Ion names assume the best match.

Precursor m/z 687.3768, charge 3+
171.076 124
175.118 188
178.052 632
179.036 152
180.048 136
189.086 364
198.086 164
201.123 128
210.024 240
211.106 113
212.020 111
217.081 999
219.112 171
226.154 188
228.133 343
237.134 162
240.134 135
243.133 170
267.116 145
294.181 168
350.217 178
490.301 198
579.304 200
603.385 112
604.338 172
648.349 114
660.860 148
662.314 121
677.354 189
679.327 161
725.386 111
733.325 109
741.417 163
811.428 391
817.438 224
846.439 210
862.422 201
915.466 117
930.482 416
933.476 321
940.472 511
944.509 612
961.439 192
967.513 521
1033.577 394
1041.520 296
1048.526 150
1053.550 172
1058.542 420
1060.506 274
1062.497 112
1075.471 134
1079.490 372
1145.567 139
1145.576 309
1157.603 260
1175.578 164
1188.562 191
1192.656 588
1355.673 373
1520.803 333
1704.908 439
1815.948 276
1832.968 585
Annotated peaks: 1192.656 is y10, 1832.968 is y17, 967.513 is y8, 1704.908 is y16, 228.133 is b2, 1520.803 is y14, 1815.948 is y17-NH3, 817.438 is y15 2+, 175.118 is y1, 741.417 is y6, 660.860 is y12 2+, 211.106 is b2-NH3, 725.386 is y13 2+
Sequence: VQQALAEGAPKPEPEQVIR - 99%
Elemental formula: C90H150N26O29
Error: +1.1 ppm
Explained intensity: 24%
Backbone bonds with an ion: 10 of 18
Neutral mass: 2059.109 Da

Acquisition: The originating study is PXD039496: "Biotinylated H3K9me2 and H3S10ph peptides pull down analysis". Sample from Mus musculus. Conditions of this sample: strain: EGFP-SSC cell line; material: spermatogonial stem cell lysate; treatment: H3K9me2 peptide bait; time: 48 h differentiation co-culture; extract: biotin-streptavidin peptide pull-down, on-bead digest. Enzyme used for proteolysis: trypsin. Mass spectrometer: Orbitrap Fusion Lumos. The software merged each recognised isotope cluster into one peak at charge 1.